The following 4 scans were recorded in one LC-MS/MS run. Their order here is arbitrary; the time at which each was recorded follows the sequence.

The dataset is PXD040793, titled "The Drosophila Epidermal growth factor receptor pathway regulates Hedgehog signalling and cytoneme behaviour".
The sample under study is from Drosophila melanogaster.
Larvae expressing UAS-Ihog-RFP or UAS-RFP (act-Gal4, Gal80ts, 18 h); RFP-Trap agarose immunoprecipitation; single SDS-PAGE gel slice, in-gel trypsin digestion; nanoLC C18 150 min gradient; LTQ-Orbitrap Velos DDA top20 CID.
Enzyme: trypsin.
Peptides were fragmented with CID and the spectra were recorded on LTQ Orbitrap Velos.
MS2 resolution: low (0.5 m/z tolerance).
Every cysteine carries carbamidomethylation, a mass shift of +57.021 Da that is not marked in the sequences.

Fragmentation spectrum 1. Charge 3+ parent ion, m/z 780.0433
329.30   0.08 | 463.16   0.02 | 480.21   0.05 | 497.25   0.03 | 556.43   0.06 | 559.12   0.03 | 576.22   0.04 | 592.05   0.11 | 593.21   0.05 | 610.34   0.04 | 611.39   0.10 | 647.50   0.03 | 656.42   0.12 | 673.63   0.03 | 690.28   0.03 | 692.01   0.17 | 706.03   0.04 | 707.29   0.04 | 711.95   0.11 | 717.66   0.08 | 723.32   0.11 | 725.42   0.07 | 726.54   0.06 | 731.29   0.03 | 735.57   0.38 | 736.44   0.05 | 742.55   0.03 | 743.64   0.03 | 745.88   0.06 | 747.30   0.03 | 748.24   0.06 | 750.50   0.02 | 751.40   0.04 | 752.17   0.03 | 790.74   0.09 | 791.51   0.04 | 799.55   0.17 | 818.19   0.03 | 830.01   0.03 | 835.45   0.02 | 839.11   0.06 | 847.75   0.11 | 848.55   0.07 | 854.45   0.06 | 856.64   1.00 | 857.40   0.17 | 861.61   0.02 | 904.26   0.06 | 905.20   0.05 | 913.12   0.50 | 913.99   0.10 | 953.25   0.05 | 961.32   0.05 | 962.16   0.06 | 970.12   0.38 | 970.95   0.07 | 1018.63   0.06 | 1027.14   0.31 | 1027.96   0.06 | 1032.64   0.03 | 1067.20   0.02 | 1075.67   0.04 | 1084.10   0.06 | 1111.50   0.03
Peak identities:
- 329.30: y3
- 611.39: y6
- 725.42: y7
- 854.45: y8
- 1111.50: y11
- 556.43: y11++
- 592.05: y12++
- 656.42: y13++
- 692.01: y14++
- 735.57: y15++
- 799.55: y16++
- 856.64: y17++
- 970.12: y19++
- 1027.14: y20++
- 1084.10: y21++
- 723.32: b7-H2O or y21+++
- 790.74: y16-H2O++ or y16-NH3++
- 847.75: y17-H2O++ or y17-NH3++
- 913.12: y18++ or b18++
Ranking:
- GNNNNLNQSAEAGSIENPGKPGR 0.99
Eluted at 41.3 min

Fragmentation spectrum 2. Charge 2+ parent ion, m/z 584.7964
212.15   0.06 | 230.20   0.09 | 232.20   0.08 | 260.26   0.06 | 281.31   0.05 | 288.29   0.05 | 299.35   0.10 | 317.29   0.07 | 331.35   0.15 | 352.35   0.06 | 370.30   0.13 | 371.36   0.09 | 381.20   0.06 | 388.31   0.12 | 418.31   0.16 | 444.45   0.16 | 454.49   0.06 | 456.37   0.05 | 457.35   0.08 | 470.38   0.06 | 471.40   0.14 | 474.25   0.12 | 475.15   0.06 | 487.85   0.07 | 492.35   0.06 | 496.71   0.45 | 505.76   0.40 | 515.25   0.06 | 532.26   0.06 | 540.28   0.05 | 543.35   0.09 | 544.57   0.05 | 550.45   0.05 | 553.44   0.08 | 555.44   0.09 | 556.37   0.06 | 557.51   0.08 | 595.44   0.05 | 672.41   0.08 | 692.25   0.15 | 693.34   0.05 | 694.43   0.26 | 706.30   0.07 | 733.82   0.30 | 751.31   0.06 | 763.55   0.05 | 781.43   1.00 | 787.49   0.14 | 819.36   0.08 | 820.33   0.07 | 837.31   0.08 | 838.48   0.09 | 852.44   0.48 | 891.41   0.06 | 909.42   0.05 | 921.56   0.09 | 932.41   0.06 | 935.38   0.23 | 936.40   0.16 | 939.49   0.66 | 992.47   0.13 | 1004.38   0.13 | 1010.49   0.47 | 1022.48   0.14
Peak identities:
- 260.26: y2
- 331.35: y3
- 418.31: y4
- 694.43: y6
- 781.43: y7
- 852.44: y8
- 939.49: y9
- 470.38: y9++
- 1010.49: y10
- 505.76: y10++
- 230.20: b3
- 317.29: b4
- 388.31: b5
- 751.31: b8
- 838.48: b9
- 909.42: b10
- 1022.48: b11
- 921.56: y9-H2O
- 992.47: y10-H2O
- 212.15: b3-H2O
- 370.30: b5-H2O
- 457.35: b6-H2O
- 891.41: b10-H2O
Ranking:
- SAASASEFSALK 0.99
Eluted at 57.9 min

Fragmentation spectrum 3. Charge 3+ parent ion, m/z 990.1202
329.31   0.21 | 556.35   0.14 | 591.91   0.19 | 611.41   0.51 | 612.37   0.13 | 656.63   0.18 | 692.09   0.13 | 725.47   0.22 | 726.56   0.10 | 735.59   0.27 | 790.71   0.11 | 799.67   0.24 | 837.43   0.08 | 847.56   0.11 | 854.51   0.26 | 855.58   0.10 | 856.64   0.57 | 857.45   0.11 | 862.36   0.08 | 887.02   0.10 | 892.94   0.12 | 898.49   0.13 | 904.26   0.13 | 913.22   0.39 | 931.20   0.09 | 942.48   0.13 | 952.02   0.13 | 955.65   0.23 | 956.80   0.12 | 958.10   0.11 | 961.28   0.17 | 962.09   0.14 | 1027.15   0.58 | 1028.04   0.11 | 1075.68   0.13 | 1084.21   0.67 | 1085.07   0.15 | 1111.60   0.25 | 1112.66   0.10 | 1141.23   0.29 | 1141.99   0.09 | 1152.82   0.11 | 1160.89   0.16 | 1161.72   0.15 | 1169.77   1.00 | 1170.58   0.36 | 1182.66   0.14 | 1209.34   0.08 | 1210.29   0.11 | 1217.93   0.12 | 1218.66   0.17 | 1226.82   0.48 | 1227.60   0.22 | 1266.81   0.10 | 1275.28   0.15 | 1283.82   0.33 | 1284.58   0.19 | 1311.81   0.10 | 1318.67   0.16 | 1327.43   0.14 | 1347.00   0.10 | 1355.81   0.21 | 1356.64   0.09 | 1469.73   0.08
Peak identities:
- 329.31: y3
- 611.41: y6
- 725.47: y7
- 854.51: y8
- 1111.60: y11
- 556.35: y11++
- 1182.66: y12
- 591.91: y12++
- 656.63: y13++
- 692.09: y14++
- 1469.73: y15
- 735.59: y15++
- 799.67: y16++
- 856.64: y17++
- 913.22: y18++
- 1027.15: y20++
- 1084.21: y21++
- 1141.23: y22++
- 1169.77: y23++
- 1226.82: y24++
- 1283.82: y25++
- 1327.43: y26++
- 1355.81: y27++
- 942.48: y28+++
- 958.10: b20++
- 837.43: y8-NH3
- 1311.81: y13 or b27-H2O++
- 612.37: y6 isotope
- 726.56: y7 isotope
- 855.58: y8 isotope
- 1112.66: y11 isotope
Ranking:
- GSNGSNNGNNNNLNQSAEAGSIENPGKPGR 0.99
Eluted at 41.8 min

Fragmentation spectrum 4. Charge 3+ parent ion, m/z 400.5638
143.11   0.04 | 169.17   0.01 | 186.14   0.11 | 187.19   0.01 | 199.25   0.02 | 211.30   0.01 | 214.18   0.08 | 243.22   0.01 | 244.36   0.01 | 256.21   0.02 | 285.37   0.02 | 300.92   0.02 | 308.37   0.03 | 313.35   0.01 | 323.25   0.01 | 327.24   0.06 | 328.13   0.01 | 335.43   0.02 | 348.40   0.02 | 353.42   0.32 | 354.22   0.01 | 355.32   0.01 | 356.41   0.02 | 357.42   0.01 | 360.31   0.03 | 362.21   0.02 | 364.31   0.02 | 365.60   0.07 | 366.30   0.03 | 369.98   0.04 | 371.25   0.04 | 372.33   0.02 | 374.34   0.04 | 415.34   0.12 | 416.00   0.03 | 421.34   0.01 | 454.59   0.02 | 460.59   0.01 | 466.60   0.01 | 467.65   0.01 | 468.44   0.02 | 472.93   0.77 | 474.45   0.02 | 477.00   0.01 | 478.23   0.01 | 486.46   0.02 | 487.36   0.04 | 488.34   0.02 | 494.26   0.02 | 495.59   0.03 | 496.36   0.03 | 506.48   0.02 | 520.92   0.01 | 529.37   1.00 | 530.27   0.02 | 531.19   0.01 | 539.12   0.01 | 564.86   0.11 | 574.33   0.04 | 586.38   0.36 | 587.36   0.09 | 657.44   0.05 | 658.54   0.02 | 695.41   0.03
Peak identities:
- 374.34: y3
- 487.36: y4
- 308.37: y5++
- 415.34: y7++
- 472.93: y8++
- 529.37: y9++
- 353.42: y9+++
- 564.86: y10++
- 143.11: b2
- 256.21: b3
- 371.25: b4
- 186.14: b4++
- 695.41: b7-H2O
Ranking:
- AAIDVDKIQAR 0.99
Eluted at 44.3 min